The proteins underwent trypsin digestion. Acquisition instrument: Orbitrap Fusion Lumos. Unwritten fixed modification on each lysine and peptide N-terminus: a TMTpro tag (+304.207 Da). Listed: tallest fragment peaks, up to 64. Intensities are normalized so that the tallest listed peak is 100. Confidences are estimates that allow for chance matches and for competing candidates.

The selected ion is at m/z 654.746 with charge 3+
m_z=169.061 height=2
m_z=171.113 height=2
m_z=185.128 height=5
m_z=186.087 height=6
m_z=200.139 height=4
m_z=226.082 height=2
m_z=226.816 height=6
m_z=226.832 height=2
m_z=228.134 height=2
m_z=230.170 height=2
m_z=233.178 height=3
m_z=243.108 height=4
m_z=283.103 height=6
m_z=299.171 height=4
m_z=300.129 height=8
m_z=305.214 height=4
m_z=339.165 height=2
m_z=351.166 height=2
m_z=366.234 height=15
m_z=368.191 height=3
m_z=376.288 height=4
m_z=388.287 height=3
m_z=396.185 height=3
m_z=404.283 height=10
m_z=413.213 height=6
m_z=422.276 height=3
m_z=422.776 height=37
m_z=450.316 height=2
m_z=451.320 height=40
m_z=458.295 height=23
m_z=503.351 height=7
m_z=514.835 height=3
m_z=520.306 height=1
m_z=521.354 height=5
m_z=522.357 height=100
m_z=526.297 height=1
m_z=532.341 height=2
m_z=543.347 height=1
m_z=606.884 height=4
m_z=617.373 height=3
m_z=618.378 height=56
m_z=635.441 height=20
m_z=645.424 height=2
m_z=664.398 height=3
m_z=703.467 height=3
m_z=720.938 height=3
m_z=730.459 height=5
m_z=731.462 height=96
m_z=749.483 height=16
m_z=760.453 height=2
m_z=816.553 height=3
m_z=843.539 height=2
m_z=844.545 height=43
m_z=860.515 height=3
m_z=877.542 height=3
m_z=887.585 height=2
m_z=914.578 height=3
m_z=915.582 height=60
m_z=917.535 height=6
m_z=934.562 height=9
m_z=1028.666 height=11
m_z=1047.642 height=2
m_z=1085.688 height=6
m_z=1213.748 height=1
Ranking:
1) VVDILALGQNIAK	0.99
Formula: C77[13C]14H158N18[15N]4O24; Calculated mass: 1961.2170 Da; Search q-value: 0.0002; Measured neutral mass: 1961.216 Da; Stretches of unproven order: none
Fragment matches: 171.113 [internal LG], 185.128 [internal LA], 186.087 [internal GQ], 200.139 [internal NI-CO], 228.134 [internal NI], 243.108 [internal QN], 299.171 [internal LGQ], 300.129 [internal GQN], 305.214 [whole tag], 376.288 [a1+], 404.283 [b1+], 413.213 [internal LGQN], 451.320 [y1+], 503.351 [b2+], 522.357 [y2+], 618.378 [b3+], 635.441 [y3+], 703.467 [a4+], 731.462 [b4+], 749.483 [y4+], 816.553 [a5+], 844.545 [b5+], 860.515 [y5-NH3+], 877.542 [y5+], 887.585 [a6+], 915.582 [b6+], 917.535 [y6-NH3+], 934.562 [y6+], 1028.666 [b7+], 1047.642 [y7+], 1085.688 [b8+], 1213.748 [b9+]